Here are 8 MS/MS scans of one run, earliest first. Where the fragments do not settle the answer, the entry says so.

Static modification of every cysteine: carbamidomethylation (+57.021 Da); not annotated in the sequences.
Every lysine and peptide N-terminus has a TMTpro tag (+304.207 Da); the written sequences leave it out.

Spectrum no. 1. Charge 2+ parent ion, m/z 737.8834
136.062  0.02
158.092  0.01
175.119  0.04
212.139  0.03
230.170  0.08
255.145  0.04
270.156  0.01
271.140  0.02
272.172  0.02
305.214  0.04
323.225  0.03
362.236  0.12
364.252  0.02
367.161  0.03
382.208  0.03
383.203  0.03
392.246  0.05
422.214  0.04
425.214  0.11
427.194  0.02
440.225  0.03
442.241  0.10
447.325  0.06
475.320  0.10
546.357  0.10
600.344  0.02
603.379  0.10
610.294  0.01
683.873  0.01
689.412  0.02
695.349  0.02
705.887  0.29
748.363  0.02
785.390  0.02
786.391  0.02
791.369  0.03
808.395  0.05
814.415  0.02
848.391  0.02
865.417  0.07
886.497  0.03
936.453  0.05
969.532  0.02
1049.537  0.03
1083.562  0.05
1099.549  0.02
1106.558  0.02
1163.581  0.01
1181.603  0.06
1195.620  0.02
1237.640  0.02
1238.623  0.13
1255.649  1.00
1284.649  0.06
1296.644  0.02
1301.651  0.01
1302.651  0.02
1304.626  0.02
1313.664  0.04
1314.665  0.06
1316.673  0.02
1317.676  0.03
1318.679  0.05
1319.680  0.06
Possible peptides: {"GLAGP(ox)P(ox)GM(ox)P(ox)GPR": "likely"}
Precursor neutral mass: 1473.752 Da
Fragment assignments: y1-NH3 at 158.092, y1 at 175.119, y2-NH3 at 255.145, y2 at 272.172, tag ion at 305.214, b1 at 362.236, y4-NH3 at 425.214, y4 at 442.241, a2 at 447.325, b2 at 475.320, b3 at 546.357, b4 at 603.379, y7-CH4SO at 695.349, precursor-CH4SO 2+ at 705.887, y8-CH4SO at 808.395, y9-CH4SO at 865.417, b7 at 886.497, y10-CH4SO at 936.453, b8-CH4SO at 969.532, y11-CH4SO at 1049.537

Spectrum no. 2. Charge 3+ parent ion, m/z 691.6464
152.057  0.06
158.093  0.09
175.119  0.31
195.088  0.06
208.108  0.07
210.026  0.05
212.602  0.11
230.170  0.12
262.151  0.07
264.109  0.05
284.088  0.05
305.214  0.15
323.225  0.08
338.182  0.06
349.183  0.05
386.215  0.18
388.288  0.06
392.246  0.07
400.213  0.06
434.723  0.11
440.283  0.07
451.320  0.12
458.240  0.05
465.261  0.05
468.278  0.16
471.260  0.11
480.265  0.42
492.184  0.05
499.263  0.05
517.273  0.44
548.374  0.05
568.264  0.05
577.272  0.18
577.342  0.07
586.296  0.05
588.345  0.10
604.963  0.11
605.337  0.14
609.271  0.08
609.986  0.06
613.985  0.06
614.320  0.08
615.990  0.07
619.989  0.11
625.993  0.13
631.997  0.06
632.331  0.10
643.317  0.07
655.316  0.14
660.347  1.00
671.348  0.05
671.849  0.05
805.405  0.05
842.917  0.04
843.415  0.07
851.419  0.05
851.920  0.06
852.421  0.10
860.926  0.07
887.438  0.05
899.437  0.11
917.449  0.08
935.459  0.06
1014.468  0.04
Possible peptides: {"RSGPTSS(ph)PFSS(ph)PASSR with an M+1 precursor": "likely", "RSGPTS(ph)SPFSS(ph)PASSR with an M+1 precursor": "long shot"}
Precursor neutral mass: 2071.917 Da (M+1 peak)
Fragment assignments, taking the likeliest candidate: y1-NH3 at 158.093, y1 at 175.119, y2 at 262.151, tag ion at 305.214, y3 at 349.183, b7-H3PO4 2+ at 480.265, y5-H2O at 499.263, y5 at 517.273, y6-H3PO4 at 586.296, b3-NH3 at 588.345, y9-H3PO4 at 917.449

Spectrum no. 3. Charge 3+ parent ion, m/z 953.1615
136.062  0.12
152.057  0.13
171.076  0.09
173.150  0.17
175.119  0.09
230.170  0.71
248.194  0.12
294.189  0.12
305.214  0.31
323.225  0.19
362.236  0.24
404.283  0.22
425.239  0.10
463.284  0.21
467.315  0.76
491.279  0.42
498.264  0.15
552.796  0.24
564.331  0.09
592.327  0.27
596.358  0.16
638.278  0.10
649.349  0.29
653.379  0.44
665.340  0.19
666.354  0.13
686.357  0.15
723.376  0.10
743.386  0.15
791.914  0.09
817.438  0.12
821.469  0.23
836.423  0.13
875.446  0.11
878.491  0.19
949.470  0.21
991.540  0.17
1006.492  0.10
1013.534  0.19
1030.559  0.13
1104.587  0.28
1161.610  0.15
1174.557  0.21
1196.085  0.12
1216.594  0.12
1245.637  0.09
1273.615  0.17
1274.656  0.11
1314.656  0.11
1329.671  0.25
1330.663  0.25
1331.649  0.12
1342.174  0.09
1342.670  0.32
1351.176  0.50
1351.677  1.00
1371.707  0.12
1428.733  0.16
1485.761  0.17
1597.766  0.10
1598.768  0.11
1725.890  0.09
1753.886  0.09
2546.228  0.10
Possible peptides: {"NLSSASHGPRSSPAEFSSSQHLLR with an M+1 precursor": "toss-up"}
Precursor neutral mass: 2856.463 Da (M+1 peak)
Fragment assignments: y1 at 175.119, tag ion at 305.214, y12 2+ at 686.357, b12 2+ at 743.386, b13 2+ at 791.914, y11 at 1274.656, y12 at 1371.707, precursor 2+ at 1428.733, b12 at 1485.761

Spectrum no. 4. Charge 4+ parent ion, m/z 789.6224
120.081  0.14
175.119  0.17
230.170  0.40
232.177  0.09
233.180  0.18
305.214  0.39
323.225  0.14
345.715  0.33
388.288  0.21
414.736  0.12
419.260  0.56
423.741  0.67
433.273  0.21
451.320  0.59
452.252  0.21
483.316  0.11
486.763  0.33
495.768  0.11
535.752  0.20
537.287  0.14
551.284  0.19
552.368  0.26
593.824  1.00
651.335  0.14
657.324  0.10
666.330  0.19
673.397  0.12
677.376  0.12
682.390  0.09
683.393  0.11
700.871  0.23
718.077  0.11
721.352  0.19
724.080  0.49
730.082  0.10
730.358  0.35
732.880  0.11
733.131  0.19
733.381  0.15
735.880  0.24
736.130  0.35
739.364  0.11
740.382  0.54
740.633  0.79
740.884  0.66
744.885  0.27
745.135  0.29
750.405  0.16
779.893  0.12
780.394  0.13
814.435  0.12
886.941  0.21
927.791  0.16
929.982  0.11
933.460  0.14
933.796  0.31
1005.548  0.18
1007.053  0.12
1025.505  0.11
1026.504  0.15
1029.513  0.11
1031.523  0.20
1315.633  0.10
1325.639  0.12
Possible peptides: {"QTRSS(ph)GS(ph)ETEQVVDFSDRETK with an M+1 precursor": "toss-up", "QTRSS(ph)GSET(ph)EQVVDFSDRETK with an M+1 precursor": "long shot", "QTRS(ph)SGS(ph)ETEQVVDFSDRETK with an M+1 precursor": "long shot", "QTRS(ph)SGSET(ph)EQVVDFSDRETK with an M+1 precursor": "long shot"}
Organism: Mus musculus
Precursor neutral mass: 3154.460 Da (M+1 peak)
Fragment assignments, taking the likeliest candidate: imm. F at 120.081, tag ion at 305.214, b3 2+ at 345.715, y4 2+ at 419.260, b5-H3PO4 2+ at 423.741, b1 at 433.273, y1 at 451.320, b6-H3PO4 2+ at 452.252, b7-H3PO4 2+ at 535.752, y2 at 552.368, y7 2+ at 593.824, y8 2+ at 651.335, b3-NH3 at 673.397, y9 2+ at 700.871, y10 2+ at 750.405, y11 2+ at 814.435

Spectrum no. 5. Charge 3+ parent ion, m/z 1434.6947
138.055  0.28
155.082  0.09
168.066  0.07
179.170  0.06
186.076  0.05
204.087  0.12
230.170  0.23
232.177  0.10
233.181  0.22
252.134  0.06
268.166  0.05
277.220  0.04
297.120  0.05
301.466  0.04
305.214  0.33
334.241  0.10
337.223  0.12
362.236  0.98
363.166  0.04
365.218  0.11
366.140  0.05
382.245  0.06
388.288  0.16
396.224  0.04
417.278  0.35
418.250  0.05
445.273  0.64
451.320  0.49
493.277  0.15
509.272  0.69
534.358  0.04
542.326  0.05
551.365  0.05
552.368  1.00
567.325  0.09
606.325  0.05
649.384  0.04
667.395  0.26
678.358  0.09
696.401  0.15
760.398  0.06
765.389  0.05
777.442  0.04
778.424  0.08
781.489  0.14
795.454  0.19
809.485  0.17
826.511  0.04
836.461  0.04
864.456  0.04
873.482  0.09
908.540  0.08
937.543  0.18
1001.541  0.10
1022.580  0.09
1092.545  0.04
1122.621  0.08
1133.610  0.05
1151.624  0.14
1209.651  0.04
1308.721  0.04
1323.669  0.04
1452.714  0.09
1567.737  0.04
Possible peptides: {"GM(ox)PPGLQGQSVSSGSSEIKS(ph)DDEGDENLQDTK with an M+1 precursor": "toss-up", "GM(ox)PPGLQGQS(ph)VSSGSSEIKSDDEGDENLQDTK with an M+1 precursor": "long shot", "GM(ox)PPGLQGQSVS(ph)SGSSEIKSDDEGDENLQDTK with an M+1 precursor": "long shot", "GM(ox)PPGLQGQSVSS(ph)GSSEIKSDDEGDENLQDTK with an M+1 precursor": "long shot"}
Precursor neutral mass: 4301.062 Da (M+1 peak)
Fragment assignments, taking the likeliest candidate: internal PG at 155.082, internal PPG at 252.134, internal PGL at 268.166, tag ion at 305.214, a1 at 334.241, b1 at 362.236, internal PPGL at 365.218, internal PGLQ at 396.224, b2-CH4SO at 445.273, y1 at 451.320, internal PPGLQ at 493.277, b2 at 509.272, y2-H2O at 534.358, b3-CH4SO at 542.326, y2 at 552.368, b3 at 606.325, y3-H2O at 649.384, y3 at 667.395, b5-CH4SO at 696.401, b5 at 760.398, y4-H2O at 777.442, y4-NH3 at 778.424, y4 at 795.454, b6-CH4SO at 809.485, b6 at 873.482, y5 at 908.540, b7-CH4SO at 937.543, b7 at 1001.541, y6 at 1022.580, y14-H3PO4 2+ at 1092.545, b9-CH4SO at 1122.621, y7-H2O at 1133.610, y7 at 1151.624, b10-CH4SO at 1209.651, b11-CH4SO at 1308.721, y9 at 1323.669, y10 at 1452.714, y11 at 1567.737

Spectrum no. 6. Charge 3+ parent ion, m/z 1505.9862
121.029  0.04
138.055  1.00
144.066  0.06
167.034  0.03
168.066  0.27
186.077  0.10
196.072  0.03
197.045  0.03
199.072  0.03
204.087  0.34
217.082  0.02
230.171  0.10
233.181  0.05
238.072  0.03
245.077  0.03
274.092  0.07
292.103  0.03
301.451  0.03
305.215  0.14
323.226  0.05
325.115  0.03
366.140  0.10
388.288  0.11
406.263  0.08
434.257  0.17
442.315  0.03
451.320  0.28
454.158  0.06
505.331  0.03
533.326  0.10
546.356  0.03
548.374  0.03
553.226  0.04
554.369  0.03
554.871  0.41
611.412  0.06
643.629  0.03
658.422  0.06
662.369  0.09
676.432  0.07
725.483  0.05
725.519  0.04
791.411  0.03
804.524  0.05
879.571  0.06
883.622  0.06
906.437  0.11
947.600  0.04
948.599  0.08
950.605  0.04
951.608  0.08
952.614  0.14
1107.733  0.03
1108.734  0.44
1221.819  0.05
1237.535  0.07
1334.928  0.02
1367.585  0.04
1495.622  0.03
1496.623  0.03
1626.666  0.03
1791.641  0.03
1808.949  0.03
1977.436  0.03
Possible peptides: {"EVEEDSEDEEMS(ph)EDEDDS(ph)SGEEEVVIPQKK with an M+2 precursor": "long shot", "EVEEDSEDEEMSEDEDDS(ph)S(ph)GEEEVVIPQKK with an M+2 precursor": "long shot", "EVEEDSEDEEMS(ph)EDEDDSS(ph)GEEEVVIPQKK with an M+2 precursor": "long shot"}
Organism: Mus musculus
Precursor neutral mass: 4514.937 Da (M+2 peak)
Fragment assignments, taking the likeliest candidate: tag ion at 305.215, a1 at 406.263, b1 at 434.257, y2 2+ at 442.315, y1 at 451.320, a2 at 505.331, b2 at 533.326, y4-NH3 2+ at 546.356, y4 2+ at 554.871, y5 2+ at 611.412, internal PQK at 658.422, b3 at 662.369, b4 at 791.411, y2 at 883.622, b5 at 906.437, y4 at 1108.734, y5 at 1221.819, b8 at 1237.535, b10 at 1495.622, b10 iso1 at 1496.623, b11 at 1626.666

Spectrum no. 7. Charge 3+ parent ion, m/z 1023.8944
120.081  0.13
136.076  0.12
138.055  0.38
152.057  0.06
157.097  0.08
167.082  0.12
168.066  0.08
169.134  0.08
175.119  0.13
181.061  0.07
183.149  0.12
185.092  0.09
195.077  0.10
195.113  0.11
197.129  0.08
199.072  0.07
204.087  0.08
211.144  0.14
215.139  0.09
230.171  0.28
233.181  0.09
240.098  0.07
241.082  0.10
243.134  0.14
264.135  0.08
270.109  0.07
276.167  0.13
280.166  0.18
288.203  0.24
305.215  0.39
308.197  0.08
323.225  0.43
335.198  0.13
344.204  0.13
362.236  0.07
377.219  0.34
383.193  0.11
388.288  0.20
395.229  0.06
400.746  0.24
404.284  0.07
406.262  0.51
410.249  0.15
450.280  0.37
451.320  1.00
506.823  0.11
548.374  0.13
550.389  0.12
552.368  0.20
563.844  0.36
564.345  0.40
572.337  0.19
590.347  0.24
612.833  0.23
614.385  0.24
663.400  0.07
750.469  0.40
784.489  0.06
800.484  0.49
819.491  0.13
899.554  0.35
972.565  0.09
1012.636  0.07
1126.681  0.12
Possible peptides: {"TPSPLALEDTVELSSPPLS(ph)PTTK with an M+1 precursor": "very likely"}
Modified residues: phosphorylation on S19
Organism: Mus musculus
Precursor neutral mass: 3068.661 Da (M+1 peak)
Fragment assignments: tag ion at 305.215, internal PPL at 308.197, internal PSPL at 395.229, b1 at 406.262, y5-H3PO4 2+ at 410.249, y1 at 451.320, y2 at 552.368, y8-H3PO4 2+ at 563.844, y8-H3PO4 2+ iso1 at 564.345, b3-H2O at 572.337, b3 at 590.347, y8 2+ at 612.833, y4 at 750.469, b5 at 800.484, y5-H3PO4 at 819.491, y8-H3PO4 at 1126.681

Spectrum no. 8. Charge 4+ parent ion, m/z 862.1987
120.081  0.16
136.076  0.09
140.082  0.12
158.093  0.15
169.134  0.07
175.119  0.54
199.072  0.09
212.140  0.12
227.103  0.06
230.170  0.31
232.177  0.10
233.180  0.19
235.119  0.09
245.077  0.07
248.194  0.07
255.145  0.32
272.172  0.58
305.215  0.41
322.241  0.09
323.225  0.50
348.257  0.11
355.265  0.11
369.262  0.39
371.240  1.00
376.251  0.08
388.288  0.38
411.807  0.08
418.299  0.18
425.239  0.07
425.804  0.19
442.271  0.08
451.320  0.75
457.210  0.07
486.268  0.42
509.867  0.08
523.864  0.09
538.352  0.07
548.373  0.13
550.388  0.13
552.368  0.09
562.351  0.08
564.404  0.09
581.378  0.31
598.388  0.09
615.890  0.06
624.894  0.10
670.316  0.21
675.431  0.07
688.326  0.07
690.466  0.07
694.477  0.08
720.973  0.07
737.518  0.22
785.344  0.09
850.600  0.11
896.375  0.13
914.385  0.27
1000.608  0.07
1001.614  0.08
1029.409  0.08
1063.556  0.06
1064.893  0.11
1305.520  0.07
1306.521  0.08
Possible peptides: {"KLPVDSVFNKFEDEDS(ph)DDVPR with an M+2 precursor": "near certain"}
Modified residues: phosphorylation on S16
Organism: Mus musculus
Precursor neutral mass: 3444.766 Da (M+2 peak)
Fragment assignments: imm. F at 120.081, y1-NH3 at 158.093, y1 at 175.119, internal ED at 245.077, y2-NH3 at 255.145, y2 at 272.172, tag ion at 305.215, b1 2+ at 369.262, y3 at 371.240, internal LPVD at 425.239, b2 2+ at 425.804, y4 at 486.268, b4 2+ at 523.864, b5 2+ at 581.378, b6-H2O 2+ at 615.890, b6 2+ at 624.894, y6-H3PO4 at 670.316, b1 at 737.518, y7-H3PO4 at 785.344, b2 at 850.600, y8-H3PO4 at 914.385, y9-H3PO4 at 1029.409, y11-H3PO4 at 1305.520, y11-H3PO4 iso1 at 1306.521

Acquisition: The analysed material came from Mus musculus. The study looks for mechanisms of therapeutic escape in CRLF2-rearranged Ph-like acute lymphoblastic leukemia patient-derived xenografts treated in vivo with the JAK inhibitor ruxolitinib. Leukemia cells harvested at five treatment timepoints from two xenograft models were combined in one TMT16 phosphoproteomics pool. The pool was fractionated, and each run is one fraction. Cells were lysed, digested, desalted and labelled with TMT16, then pooled. The pool was separated by high-pH HPLC into 40 fractions concatenated to 20. Phosphopeptides were enriched with TiO2 and analysed on a Q Exactive HF. Experimental condition: run type: fraction series; material: leukemia cells from xenograft; health: CRLF2-rearranged Ph-like B-cell acute lymphoblastic leukemia; treatment: ruxolitinib in vivo; extract: TiO2 phosphopeptide enrichment; mixed channels: ruxolitinib 0, 3, 7, 28, 56 days in two xenograft models; fraction: 19. Cleaved with trypsin. Instrument: Q Exactive HF, HCD.